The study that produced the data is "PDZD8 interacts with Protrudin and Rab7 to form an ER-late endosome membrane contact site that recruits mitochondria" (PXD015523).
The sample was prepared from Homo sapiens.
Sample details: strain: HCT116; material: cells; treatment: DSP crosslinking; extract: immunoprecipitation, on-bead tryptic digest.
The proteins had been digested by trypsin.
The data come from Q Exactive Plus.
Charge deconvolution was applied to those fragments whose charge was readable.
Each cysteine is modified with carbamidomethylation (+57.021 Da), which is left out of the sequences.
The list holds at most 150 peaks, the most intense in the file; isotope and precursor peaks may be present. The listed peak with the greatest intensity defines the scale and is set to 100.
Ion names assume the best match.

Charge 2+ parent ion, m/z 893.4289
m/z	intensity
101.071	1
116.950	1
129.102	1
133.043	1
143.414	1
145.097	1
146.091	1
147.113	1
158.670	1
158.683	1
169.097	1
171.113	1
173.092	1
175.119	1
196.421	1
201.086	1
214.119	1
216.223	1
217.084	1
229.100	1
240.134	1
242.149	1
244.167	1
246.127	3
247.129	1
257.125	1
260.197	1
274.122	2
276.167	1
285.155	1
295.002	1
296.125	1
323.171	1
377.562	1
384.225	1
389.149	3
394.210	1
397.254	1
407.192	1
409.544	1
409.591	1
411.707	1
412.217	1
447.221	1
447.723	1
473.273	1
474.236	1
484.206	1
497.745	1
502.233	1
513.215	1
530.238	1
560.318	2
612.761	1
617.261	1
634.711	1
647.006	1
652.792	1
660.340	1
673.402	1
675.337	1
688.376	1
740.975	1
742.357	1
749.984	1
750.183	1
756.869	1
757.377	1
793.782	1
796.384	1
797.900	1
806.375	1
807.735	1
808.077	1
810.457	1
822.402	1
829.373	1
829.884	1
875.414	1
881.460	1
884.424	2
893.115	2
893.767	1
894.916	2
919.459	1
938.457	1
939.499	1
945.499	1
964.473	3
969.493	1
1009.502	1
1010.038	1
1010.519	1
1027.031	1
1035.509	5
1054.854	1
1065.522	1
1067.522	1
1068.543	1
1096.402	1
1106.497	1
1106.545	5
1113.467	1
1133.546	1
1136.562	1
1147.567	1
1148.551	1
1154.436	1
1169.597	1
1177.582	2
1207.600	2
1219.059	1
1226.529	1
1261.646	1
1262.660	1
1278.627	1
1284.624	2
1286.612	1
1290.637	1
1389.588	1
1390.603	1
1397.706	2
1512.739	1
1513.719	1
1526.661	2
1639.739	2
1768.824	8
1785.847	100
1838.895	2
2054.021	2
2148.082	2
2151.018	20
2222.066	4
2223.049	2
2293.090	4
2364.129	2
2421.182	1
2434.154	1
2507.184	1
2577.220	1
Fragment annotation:
mz,ion
147.113,y1 +K
260.197,y2 +L
397.254,y3 +H
560.318,y4 +Y
673.402,y5 +I
810.457,y6 +H
939.499,y7 +E
1068.543,y8 +E
1169.597,y9 +T
1284.624,y10 +D
1397.706,y11 +L
1512.739,y12 +D
756.869,y12²⁺
274.122,b2 +CI
389.149,b3 +D
502.233,b4 +L
617.261,b5 +D
1226.529,b10
1389.588,b11 +Y
1526.661,b12 +H
1639.739,b13 +L
129.102,y1-H2O
133.043,a1
246.127,a2
474.236,a4
884.424,precursor-H2O²⁺
1785.847,precursor
247.129,a2 13C
757.377,y12²⁺ 13C
1390.603,b11 13C
Interpretation: CIDLDTEEHIYHLK 90%
Mods: only the fixed ones; Elemental formula: C78H120N20O26S; Calculated monoisotopic mass: 1784.8403 Da; Precursor mass error: +1.6 ppm; Intensity explained: 56%; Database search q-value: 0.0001; Taxon: Homo sapiens; Observed mass: 1784.843 Da; Order not fixed by the main ion series: C1-I2